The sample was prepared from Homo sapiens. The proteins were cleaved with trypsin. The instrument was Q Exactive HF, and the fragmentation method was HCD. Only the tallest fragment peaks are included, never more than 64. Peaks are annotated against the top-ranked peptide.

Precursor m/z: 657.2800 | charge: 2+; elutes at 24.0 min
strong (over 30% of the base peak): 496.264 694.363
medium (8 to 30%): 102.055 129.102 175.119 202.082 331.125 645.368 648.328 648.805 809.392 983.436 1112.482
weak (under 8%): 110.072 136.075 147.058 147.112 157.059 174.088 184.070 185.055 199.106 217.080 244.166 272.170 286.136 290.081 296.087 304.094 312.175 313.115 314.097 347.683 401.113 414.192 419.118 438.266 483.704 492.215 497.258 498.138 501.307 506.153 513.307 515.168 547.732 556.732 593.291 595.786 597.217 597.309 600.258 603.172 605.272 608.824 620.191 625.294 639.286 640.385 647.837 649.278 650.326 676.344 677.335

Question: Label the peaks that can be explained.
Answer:
175.119,y1 +R
312.175,y2 +H
496.264,y4 +PS
597.309,y5 +T
694.363,y6 +P
347.683,y6²⁺
809.392,y7 +D
983.436,y8 +C(pam)
492.215,y8²⁺
1112.482,y9 +E
600.258,y10²⁺ +S
202.082,b2 +NS
331.125,b3 +E
620.191,b5 +C(pam)D
676.344,y6-H2O
677.335,y6-NH3
483.704,y8-NH3²⁺
547.732,y9-H2O²⁺
184.070,b2-H2O
185.055,b2-NH3
313.115,b3-H2O
314.097,b3-NH3
603.172,b5-NH3
174.088,a2
199.106,int. PT
217.080,int. SE
290.081,int. C(pam)D
304.094,int. EC(pam)
506.153,int. SEC(pam)D
102.055,immonium E
110.072,immonium H

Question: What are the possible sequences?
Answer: NSEC(pam)DPTPSHR (0.90)

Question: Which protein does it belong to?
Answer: Fanconi anemia group D2 protein (FANCD2, Q9BXW9), residues 890 to 900.

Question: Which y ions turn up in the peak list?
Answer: y1, y2, y4, y5, y6, y7, y8, y9 and y10.

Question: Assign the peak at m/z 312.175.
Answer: The peak at m/z 312.175 is the ion y2, which here means the last 2 residues (HR), charge 1+.

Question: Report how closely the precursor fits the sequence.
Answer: The error is -0.9 ppm relative to the theoretical m/z of 657.2806.